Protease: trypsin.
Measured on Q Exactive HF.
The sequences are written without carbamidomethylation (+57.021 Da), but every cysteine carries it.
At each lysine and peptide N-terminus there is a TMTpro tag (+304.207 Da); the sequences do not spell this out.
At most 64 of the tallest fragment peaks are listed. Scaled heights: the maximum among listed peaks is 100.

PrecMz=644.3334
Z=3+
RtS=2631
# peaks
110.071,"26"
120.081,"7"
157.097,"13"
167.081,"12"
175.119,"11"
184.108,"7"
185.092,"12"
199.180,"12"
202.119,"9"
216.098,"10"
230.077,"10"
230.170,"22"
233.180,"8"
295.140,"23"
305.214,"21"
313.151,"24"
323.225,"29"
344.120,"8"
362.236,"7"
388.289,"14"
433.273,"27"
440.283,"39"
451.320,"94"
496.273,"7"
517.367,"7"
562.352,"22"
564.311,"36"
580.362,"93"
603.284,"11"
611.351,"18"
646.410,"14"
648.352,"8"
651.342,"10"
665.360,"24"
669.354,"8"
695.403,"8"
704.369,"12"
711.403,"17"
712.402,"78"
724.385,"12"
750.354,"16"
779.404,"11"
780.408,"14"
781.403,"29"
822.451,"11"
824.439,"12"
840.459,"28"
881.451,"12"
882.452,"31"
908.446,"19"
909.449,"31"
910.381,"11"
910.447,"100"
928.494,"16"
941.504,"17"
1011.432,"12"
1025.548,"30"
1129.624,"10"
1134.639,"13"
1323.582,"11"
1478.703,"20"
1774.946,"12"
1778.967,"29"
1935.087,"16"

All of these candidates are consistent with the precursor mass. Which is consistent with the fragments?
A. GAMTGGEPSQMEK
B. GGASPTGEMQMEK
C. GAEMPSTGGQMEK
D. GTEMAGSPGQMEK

A: GAMTGGEPSQMEK. Count the b and y ions that match: 9 for A, 4 for B, 5 for C and 4 for D.

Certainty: 99%
What each peak is: 216.10 = internal TGG, 295.14 = internal PSQ-H2O, 305.21 = whole tag, 313.15 = internal PSQ, 362.24 = b1, 433.27 = b2, 451.32 = y1, 562.35 = y2-H2O, 564.31 = b3, 580.36 = y2, 665.36 = b4, 704.37 = b5-H2O, 711.40 = y3, 779.40 = b6, 908.45 = b7